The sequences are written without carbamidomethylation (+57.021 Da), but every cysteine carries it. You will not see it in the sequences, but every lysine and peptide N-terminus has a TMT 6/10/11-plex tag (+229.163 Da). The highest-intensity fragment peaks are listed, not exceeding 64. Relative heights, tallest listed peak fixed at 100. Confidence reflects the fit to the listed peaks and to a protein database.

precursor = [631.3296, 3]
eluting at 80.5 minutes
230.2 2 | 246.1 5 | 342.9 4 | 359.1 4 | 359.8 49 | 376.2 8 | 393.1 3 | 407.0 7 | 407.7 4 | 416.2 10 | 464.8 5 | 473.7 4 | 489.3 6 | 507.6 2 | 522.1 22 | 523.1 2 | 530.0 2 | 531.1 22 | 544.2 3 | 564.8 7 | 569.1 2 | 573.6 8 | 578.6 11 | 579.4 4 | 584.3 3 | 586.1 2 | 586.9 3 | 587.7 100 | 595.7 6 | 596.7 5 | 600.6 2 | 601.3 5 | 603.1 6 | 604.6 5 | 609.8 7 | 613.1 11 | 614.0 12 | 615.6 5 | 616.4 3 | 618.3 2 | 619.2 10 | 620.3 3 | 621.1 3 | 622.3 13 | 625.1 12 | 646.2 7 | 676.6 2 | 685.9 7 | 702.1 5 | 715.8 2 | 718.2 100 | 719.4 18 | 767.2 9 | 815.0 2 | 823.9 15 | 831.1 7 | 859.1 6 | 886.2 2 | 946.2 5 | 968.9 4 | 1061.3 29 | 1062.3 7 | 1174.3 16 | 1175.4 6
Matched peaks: y3 (359.1); y6²⁺ (359.8); y7²⁺ (416.2); y4 (522.1); y4 13C (523.1); y9²⁺ or b7²⁺ (531.1); b8-H2O²⁺ (578.6); b8²⁺ (587.7); y10²⁺ (595.7); b3 (601.3); y5-H2O (603.1); y5 (621.1); parent-H2O³⁺ (625.1); y11²⁺ (646.2); b4 (702.1); y6 (718.2); b11²⁺ (767.2); b12²⁺ (823.9); b7 or y9 (1061.3); b8 (1174.3); b8 13C (1175.4)
Peptide candidates:
* AWNTEDDLPVYLAR [0.99]
Mods: only the fixed ones; Elemental formula: C83[13C]4H131N20[15N]O26; Calculated mass: 1890.9679 Da; Explained intensity: 66%; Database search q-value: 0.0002; Observed mass: 1890.967 Da

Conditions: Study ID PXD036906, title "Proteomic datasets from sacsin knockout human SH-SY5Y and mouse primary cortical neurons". The sample derives from Mus musculus. The proteins were cleaved with trypsin. Ions fragmented via CID. Low-resolution MS/MS; allow 0.5 m/z on fragment masses.